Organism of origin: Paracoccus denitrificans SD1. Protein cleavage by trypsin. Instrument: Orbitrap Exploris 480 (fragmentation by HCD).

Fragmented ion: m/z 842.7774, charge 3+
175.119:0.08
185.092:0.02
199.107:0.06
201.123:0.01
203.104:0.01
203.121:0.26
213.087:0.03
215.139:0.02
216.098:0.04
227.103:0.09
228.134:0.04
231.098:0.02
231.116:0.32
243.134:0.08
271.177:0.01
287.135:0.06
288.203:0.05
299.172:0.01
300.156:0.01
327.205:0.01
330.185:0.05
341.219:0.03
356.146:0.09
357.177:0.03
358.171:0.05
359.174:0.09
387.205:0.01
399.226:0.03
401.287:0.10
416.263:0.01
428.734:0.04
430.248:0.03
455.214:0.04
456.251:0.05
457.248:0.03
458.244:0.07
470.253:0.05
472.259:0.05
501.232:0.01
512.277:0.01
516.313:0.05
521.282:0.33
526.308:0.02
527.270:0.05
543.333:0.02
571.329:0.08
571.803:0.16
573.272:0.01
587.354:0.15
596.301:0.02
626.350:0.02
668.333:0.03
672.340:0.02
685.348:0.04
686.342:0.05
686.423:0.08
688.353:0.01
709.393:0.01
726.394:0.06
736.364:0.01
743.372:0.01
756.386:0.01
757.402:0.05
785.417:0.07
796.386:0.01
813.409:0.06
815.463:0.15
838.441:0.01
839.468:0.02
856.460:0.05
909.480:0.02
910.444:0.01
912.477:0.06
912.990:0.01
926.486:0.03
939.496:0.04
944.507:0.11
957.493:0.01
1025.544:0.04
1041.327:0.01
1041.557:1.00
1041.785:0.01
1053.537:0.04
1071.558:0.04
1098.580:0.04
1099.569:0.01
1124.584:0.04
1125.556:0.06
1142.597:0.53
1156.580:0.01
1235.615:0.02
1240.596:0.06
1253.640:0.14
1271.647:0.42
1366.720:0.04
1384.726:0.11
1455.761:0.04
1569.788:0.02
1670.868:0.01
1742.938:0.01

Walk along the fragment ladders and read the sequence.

For precursor m/z 842.7774 and charge 3+: neutral mass 2525.310 Da.

y ions in order from the C-terminus, measured from water plus a proton (19.018):
y1 175.119: +156.101 = R
y2 288.203: +113.084 = L/I
y3 401.287: +113.084 = L/I
y4 516.313: +115.026 = D
y5 587.354: +71.041 = A
y6 686.423: +99.069 = V
y7 815.463: +129.040 = E
y8 944.507: +129.044 = E
y9 1041.557: +97.050 = P
y11 1271.647: +230.090 = perhaps E + T, or M + V (order unknown)
y13 1455.761: +184.114 = perhaps A + L/I (order unknown)
y14 1569.788: +114.027 = N
From the final y ion to the whole peptide (MH+): 956.53 = an open gap

The b-ion series, read from the N-terminus, with a start of 1.007 (one proton):
b2 231.116: +230.109 = perhaps E + T, or M + V (order unknown)
b3 330.185: +99.069 = V
b4 387.205: +57.020 = G
b5 458.244: +71.039 = A
b6 571.329: +113.085 = L/I
b7 686.342: +115.013 = D
b8 785.417: +99.075 = V
b9 856.460: +71.043 = A
b10 957.493: +101.033 = T

The steps fix [230.109]VGALDVATN[184.114][230.090]PEEVADLLR, where a mass stands for residues that they leave open. Leu and Ile weigh the same, so both are written L.

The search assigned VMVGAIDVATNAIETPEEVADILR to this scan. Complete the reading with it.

VM weighs 230.109, for the gap of 230.109.
AI weighs 184.121, for the gap of 184.114.
ET weighs 230.090, for the gap of 230.090.
Whole peptide: calculated 2525.305 Da, measured 2525.310.

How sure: confident
Assigned peaks: y1 (175.119) | y2 (288.203) | y3 (401.287) | y4 (516.313) | y5 (587.354) | y6 (686.423) | y7 (815.463) | y8 (944.507) | y9 (1041.557) | y9²⁺ (521.282) | y10²⁺ (571.803) | y11 (1271.647) | y13 (1455.761) | y14 (1569.788) | y15 (1670.868) | b2 (231.116) | b3 (330.185) | b4 (387.205) | b5 (458.244) | b6 (571.329) | b7 (686.342) | b8 (785.417) | b9 (856.460) | b10 (957.493) | b11 (1071.558) | b12 (1142.597) | b14 (1384.726) | y2-NH3 (271.177) | y7-H2O²⁺ (399.226) | y8-H2O (926.486) | y9-H2O²⁺ (512.277) | y11-H2O (1253.640) | y17-NH3²⁺ (912.477) | b7-H2O (668.333) | b9-H2O (838.441) | b10-H2O (939.496) | b11-H2O (1053.537) | b12-H2O (1124.584) | b12-NH3 (1125.556) | b14-H2O (1366.720) | a2 (203.121) | a5 (430.248) | a6 (543.333) | TP internal (199.107) | ET-CO internal (203.104) | ET-H2O internal (213.087) | IE-CO internal (215.139) | TN internal (216.098) | PE internal (227.103) | VGA internal (228.134) | ET internal (231.098) | IE internal (243.134) | ATN internal (287.135) | NAI internal (299.172) | AID internal (300.156) | VGAI internal (341.219) | PEE internal (356.146) | GAID internal (357.177) | ATNA internal (358.171) | MVGA internal (359.174) | PEEV internal (455.214)